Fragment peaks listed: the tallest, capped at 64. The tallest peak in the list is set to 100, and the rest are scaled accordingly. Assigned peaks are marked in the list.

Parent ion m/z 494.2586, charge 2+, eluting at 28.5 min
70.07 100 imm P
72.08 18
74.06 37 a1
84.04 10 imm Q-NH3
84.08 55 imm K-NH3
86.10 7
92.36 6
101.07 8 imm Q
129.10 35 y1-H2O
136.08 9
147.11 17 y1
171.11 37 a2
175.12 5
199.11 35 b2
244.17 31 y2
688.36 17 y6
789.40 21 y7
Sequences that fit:
#1 TPTTQSQPK - 99%
Formula: C41H70N12O16
Monoisotopic mass: 986.5033 Da
Mass error: -0.6 ppm
Intensity explained: 90%
Bond coverage: 4 of 8
Protein match: RRM domain-containing protein (LOC100801562, A0A0R0GYR7)
Species: Glycine max
Residues whose order the peaks leave open: T1-P2, T4-Q7

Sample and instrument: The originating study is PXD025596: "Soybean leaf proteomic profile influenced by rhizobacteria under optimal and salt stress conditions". Species of origin: Glycine max. Soybean seeds were inoculated with the rhizobacteria Rhizobium sp. SL42, Hydrogenophaga sp. SL48, or both, with or without Bradyrhizobium japonicum, and grown under optimal or 150 mM NaCl conditions. Leaf proteomes were compared between inoculated and control plants to study growth promotion and salt stress responses. Conditions of this sample: material: leaf; setting: growth chamber, vermiculite; time: 28 days after planting. Proteolysis: trypsin. Run on Q Exactive HF.